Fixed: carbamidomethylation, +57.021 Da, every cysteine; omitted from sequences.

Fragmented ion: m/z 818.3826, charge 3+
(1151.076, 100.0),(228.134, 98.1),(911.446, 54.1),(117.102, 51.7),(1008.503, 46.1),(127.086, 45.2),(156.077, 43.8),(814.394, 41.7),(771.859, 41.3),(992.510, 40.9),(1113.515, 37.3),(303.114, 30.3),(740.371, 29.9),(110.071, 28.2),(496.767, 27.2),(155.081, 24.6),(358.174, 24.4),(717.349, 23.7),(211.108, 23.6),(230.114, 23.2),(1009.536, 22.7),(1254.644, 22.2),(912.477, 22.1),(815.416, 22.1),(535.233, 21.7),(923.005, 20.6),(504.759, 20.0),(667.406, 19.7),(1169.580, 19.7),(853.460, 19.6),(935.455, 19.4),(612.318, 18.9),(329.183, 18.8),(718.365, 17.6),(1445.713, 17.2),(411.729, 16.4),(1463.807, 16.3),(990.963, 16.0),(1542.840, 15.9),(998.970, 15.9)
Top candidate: VQTQQYYPHGENPPPPGFIM[+15.9949]H - 0.90
PTMs: oxidation on M20 | Monoisotopic mass: 2452.1270 Da | Error: -0.4 ppm | Share of listed intensity explained: 54% | Cleavages seen: 9 of 20 | From protein: Protein transport protein Sec31A (SEC31A, O94979) | Residues: 826-846 | Precursor neutral mass: 2452.126 Da
Matched peaks: imm(H) (110.071) | int PG-CO (127.086) | int PG (155.081) | y1 (156.077) | b2-NH3 (211.108) | b2 (228.134) | int QT (230.114) | y2 (303.114) | b3 (329.183) | int QTQ (358.174) | y9++ (504.759) | int PHGEN (535.233) | y6 (717.349) | b13++ (771.859) | y7 (814.394) | y8 (911.446) | y17++ (998.970) | y9 (1008.503) | y19++ (1113.515)

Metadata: Taxon: Homo sapiens. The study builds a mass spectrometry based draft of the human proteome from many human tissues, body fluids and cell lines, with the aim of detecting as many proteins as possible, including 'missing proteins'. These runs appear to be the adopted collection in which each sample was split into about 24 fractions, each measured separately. Fragmentation mode: HCD.